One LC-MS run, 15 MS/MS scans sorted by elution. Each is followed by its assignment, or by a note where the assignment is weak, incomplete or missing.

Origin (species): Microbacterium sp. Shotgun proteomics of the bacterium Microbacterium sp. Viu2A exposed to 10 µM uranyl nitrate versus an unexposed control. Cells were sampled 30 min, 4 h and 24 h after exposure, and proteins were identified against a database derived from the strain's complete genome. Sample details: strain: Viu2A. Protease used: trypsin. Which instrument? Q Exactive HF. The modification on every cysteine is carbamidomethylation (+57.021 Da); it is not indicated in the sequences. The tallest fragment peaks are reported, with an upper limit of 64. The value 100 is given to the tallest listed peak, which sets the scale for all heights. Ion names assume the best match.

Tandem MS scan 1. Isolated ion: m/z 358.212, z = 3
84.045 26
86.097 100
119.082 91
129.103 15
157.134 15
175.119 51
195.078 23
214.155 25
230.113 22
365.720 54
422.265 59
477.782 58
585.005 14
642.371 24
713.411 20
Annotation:
175.119,y1
365.720,y6^2
422.265,y7^2
230.113,b2
642.371,y5-NH3
713.411,y6-NH3
477.782,y8-NH3^2
84.045,imm(Q-NH3)
86.097,imm(L/I)
Match: TQIASLQRR [0.90]

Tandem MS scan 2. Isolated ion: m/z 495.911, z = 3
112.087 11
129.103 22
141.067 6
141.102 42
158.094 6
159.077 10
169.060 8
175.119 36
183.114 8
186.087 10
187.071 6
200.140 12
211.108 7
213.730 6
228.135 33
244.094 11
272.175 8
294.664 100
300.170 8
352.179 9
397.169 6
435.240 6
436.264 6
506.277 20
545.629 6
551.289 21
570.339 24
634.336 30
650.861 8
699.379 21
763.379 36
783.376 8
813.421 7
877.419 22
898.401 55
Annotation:
175.119,y1
294.664,y4^2
352.179,y5^2
300.170,b2
783.376,b6
898.401,b7
158.094,y1-NH3
272.175,a2
112.087,imm(R-NH3)
Match: LWPRDDDERQR [0.90]

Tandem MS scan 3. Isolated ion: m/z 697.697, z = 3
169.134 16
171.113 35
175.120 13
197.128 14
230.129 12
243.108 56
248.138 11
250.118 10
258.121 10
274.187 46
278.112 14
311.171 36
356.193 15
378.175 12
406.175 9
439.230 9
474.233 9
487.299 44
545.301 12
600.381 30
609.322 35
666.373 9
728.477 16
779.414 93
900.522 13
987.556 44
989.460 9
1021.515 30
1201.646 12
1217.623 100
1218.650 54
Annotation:
175.120,y1
274.187,y2
545.301,y5
779.414,y7
1021.515,y9
1217.623,y11
609.322,y11^2
171.113,b2
356.193,b4
169.134,internal PV-CO
197.128,internal PV
243.108,internal NQ
250.118,internal NY-CO
278.112,internal NY
311.171,internal PVN
406.175,internal YNQ
439.230,internal PVNQ
Match: IGANYNQLPVNQPHAAEVR [0.90]

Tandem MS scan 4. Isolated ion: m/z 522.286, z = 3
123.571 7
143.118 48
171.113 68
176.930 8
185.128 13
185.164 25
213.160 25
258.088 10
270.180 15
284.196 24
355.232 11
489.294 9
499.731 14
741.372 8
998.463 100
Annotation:
489.294,y3
741.372,y5
998.463,y7
499.731,y7^2
171.113,b2
270.180,b3
143.118,a2
185.128,internal IA
185.164,internal VI-CO
213.160,internal VI
284.196,internal AVI
355.232,internal AVIA
Match: VAVIAIPCHDKWR [0.90]

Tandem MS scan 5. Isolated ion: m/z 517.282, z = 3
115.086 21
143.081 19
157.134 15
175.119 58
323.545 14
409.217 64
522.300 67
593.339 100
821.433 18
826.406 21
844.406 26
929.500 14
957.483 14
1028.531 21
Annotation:
175.119,y1
409.217,y3
522.300,y4
593.339,y5
143.081,b2
844.406,b8
957.483,b9
1028.531,b10
826.406,b8-H2O
115.086,a2
929.500,a9
Match: AAELRDTSLAIYAR [0.90]

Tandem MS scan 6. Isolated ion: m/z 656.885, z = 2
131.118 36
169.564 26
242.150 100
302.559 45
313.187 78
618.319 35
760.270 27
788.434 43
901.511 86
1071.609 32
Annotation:
618.319,y8
901.511,y11
1071.609,y13
242.150,b2
313.187,b3
Match: LQAVLGIGAAGSGAK [0.90]

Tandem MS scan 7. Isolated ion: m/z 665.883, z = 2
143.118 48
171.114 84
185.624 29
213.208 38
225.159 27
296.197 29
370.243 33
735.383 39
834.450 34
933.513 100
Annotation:
735.383,y7
834.450,y8
933.513,y9
171.114,b2
143.118,a2
Match: GLAGVVVDTTAISK [0.90]

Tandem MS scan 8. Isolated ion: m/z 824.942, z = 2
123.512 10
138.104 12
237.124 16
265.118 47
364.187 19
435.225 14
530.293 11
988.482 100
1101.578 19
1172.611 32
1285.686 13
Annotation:
988.482,y8
1101.578,y9
1172.611,y10
1285.686,y11
265.118,b2
364.187,b3
530.293,b5-H2O
237.124,a2
Match: TYVIALPCVDVKDR [0.90]

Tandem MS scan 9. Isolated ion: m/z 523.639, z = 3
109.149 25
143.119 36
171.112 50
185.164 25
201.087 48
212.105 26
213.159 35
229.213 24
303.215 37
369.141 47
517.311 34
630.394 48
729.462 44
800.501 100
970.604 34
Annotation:
303.215,y2
517.311,y4
630.394,y5
729.462,y6
800.501,y7
970.604,y9
369.141,b4-H2O
143.119,internal VA-CO
171.112,internal VA
185.164,internal IV-CO
201.087,internal AE
213.159,internal IV
Match: EGAEIVAVAVIVDRK [0.90]

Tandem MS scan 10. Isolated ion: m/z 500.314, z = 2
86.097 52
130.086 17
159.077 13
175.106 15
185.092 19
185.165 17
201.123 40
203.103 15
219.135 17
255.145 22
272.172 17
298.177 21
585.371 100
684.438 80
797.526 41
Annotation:
272.172,y2
585.371,y5
684.438,y6
797.526,y7
203.103,b2
255.145,y2-NH3
185.092,b2-H2O
298.177,b3-H2O
175.106,a2
201.123,internal SL
86.097,imm(L/I)
Match: TTLVSLIPR [0.99]

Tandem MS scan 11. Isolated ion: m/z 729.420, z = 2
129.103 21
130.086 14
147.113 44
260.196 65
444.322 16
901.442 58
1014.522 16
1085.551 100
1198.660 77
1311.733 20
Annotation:
147.113,y1
260.196,y2
444.322,y4
901.442,b8
1014.522,b9
1085.551,b10
1198.660,b11
1311.733,b12
129.103,y1-H2O
130.086,y1-NH3
Match: SRDDLQSVIALLK [0.90]

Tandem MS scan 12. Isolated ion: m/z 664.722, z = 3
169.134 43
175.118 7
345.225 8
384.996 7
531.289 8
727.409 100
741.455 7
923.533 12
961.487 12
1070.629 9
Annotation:
175.118,y1
345.225,y3
531.289,y5
727.409,y7
923.533,y9
741.455,b7
Match: GTLLKDIISAGPVPVADAVR [0.90]

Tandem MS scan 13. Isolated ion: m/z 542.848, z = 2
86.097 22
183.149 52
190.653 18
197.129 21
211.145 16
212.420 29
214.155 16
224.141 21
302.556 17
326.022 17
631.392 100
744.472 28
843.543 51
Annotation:
631.392,y5
744.472,y6
843.543,y7
224.141,b2-H2O
214.155,a2
183.149,internal LP-CO
211.145,internal LP
86.097,imm(L/I)
Match: QLVLPLFVR [0.90]

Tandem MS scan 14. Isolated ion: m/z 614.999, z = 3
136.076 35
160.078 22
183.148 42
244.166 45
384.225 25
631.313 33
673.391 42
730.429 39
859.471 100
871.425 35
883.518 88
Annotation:
244.166,y2
673.391,y7
883.518,y9
631.313,b6
384.225,y4-H2O
Match: MTVADIISEPLSAIGTPK [0.60]; else none of these [0.40]

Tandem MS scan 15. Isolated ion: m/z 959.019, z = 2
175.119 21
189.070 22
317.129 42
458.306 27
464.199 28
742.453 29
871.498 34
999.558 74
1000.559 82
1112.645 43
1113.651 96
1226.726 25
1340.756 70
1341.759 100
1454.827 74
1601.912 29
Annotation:
175.119,y1
458.306,y4
742.453,y7
871.498,y8
999.558,y9
1112.645,y10
1340.756,y12
189.070,b2
317.129,b3
464.199,b4
1000.559,y9 M+1
1341.759,y12 M+1
Match: GMQFLDLIQEGNLGLIR [0.99]